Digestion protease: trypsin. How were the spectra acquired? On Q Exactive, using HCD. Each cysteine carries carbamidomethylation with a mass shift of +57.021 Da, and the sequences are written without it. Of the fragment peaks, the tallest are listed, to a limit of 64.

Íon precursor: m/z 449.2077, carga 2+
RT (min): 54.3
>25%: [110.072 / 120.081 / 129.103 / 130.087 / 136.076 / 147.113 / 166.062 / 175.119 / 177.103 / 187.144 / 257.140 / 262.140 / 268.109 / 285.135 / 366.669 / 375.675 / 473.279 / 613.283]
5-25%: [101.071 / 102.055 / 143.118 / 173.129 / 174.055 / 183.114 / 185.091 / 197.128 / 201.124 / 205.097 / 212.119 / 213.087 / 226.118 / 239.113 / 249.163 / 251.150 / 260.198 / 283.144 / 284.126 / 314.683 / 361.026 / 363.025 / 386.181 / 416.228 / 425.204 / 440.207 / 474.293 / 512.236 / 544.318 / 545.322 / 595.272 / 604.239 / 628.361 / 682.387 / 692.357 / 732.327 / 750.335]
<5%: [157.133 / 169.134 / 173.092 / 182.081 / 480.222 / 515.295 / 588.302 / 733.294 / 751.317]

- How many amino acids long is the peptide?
  Number of residues: 7.

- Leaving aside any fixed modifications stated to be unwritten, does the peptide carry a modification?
  No, there is none to report.

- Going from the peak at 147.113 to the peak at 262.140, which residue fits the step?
  The two peaks differ by 115.027; this matches aspartate (D), residue mass 115.027.

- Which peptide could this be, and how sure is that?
  FHTSYDK, confident, 99%

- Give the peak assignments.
  b_2 285.14
imm H 110.07
y_1 147.11
y_5 613.28
y_1-H2O 129.10
imm F 120.08
imm Y 136.08
y_6 2+ 375.68
y_1-NH3 130.09
y_6-H2O 2+ 366.67
a_2 257.14
y_2 262.14
precursor-H2O 2+ 440.21
y_4 512.24
y_3 425.20
b_3 386.18
y_6-H2O 732.33
internal HT 239.11
y_5-H2O 595.27
b_6-H2O 733.29

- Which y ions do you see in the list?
  y1, y2, y3, y4, y5 and y6.

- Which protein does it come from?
  Phosphatidylinositol 5-phosphate 4-kinase type-2 alpha (PIP4K2A, Q5F356, Gallus gallus), residues 133 to 139 (not unique: other genes encoding it, 6).

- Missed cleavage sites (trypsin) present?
  Missed sites: 0.

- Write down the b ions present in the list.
  b2 and b3.